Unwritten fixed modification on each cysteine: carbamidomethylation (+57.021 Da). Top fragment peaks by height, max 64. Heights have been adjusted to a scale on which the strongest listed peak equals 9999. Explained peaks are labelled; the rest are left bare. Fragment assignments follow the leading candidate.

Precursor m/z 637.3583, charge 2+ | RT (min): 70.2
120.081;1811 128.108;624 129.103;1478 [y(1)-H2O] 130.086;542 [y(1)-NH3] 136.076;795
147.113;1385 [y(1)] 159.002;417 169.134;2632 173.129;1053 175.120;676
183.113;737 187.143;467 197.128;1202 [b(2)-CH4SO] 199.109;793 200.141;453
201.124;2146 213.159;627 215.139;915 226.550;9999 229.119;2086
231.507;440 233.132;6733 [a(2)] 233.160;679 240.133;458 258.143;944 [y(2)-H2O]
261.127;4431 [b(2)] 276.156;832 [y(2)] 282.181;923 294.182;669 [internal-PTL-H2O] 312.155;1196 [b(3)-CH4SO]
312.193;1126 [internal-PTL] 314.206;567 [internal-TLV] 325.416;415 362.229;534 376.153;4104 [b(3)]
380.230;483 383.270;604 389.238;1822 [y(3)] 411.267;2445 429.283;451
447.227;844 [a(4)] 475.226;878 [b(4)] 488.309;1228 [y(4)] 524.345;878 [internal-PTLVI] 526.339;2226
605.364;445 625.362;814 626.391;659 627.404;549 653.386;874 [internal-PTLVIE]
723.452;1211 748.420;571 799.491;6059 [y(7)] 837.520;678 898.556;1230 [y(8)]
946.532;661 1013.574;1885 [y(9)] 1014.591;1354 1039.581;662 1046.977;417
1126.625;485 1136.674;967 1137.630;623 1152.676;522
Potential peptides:
#1 M(ox)LDVPTLVIEK [99%]
Modified residues: oxidation on M1
Monoisotopic mass: 1272.6999 Da
Likely also present: VTVLTLELDSPTLPPGKK [z=3] - b(2) 201.12, y(4) 429.28, b(6) 627.40, y(8) 837.52, y(10) 1039.58

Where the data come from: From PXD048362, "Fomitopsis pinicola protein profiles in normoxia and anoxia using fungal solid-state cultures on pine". Sampled organism(s): Fomitopsis pinicola. Proteins were subjected to digestion with trypsin. Acquired on Orbitrap Exploris 480.